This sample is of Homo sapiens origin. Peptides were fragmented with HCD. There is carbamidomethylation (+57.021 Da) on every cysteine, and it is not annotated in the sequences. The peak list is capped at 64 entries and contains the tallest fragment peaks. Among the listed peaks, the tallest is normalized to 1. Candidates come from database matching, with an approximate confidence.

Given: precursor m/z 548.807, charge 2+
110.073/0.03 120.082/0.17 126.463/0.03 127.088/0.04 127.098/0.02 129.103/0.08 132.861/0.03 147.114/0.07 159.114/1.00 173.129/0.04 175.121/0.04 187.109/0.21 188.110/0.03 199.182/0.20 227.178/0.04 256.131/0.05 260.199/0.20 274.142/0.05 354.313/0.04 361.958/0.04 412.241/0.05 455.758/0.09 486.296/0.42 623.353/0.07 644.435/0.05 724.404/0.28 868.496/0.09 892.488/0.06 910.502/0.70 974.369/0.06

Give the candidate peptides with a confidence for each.
SVSVTHPELK
Confidence in the match: confident, 99%
Also possible: none

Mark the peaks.
  159.114 a2
  910.502 y8
  486.296 y4
  724.404 y6
  187.109 b2
  260.199 y2
  455.758 y8²⁺
  129.103 y1-H2O
  623.353 y5
  147.114 y1
  892.488 y8-H2O
  412.241 y7²⁺
  274.142 b3
  256.131 b3-H2O
  110.073 imm. H

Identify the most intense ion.
m/z 159.114 = a2; the first 2 residues (SV), charge 1+, minus CO.

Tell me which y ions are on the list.
y1, y2, y4, y5, y6, y7 and y8.

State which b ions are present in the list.
b2 and b3.